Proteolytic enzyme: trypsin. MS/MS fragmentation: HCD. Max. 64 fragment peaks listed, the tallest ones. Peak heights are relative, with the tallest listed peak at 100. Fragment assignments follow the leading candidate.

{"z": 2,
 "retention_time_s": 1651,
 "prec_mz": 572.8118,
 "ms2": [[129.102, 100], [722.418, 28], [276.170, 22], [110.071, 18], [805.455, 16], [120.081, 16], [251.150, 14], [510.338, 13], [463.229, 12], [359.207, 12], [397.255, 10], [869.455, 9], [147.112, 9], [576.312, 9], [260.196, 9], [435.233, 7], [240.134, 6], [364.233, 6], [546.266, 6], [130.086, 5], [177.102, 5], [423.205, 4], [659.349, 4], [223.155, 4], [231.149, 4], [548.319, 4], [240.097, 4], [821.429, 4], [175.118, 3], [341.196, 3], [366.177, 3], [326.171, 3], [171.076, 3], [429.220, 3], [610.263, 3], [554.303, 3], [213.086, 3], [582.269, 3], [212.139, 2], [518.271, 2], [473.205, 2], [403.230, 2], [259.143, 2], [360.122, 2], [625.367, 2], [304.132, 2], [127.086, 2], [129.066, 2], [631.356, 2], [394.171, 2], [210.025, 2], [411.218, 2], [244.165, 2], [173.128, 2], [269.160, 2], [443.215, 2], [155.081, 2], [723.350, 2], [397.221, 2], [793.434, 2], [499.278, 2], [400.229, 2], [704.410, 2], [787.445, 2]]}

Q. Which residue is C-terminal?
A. That is lysine (K).

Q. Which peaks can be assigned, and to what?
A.
| m/z | ion |
|---|---|
| 147.11 | y1 +K |
| 260.20 | y2 +L |
| 397.26 | y3 +H |
| 510.34 | y4 +L |
| 625.37 | y5 +D |
| 722.42 | y6 +P |
| 869.46 | y7 +M(+15.99) |
| 435.23 | y7^2 |
| 499.28 | y8^2 +K |
| 276.17 | b2 +FK |
| 423.21 | b3 +M(+15.99) |
| 443.22 | b7^2 |
| 129.10 | y1-H2O |
| 130.09 | y1-NH3 |
| 704.41 | y6-H2O |
| 805.46 | y7-CH4SO |
| 403.23 | y7-CH4SO^2 |
| 259.14 | b2-NH3 |
| 359.21 | b3-CH4SO |
| 366.18 | b6-NH3^2 |
| 821.43 | b7-CH4SO |
| 326.17 | internal-PDL |
| 360.12 | internal-M(+15.99)PD |
| 364.23 | internal-LHL |
| 463.23 | internal-PDLH |
| 473.21 | internal-M(+15.99)PDL |
| 576.31 | internal-PDLHL |
| 110.07 | immonium H |
| 120.08 | immonium F |

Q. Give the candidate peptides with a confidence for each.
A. {"FKM(+15.99)PDLHLK": "99%"}

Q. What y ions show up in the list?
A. y1, y2, y3, y4, y5, y6, y7 and y8.

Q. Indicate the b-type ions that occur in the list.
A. b2, b3 and b7.

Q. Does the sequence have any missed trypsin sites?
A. Uncut after K2; total 1.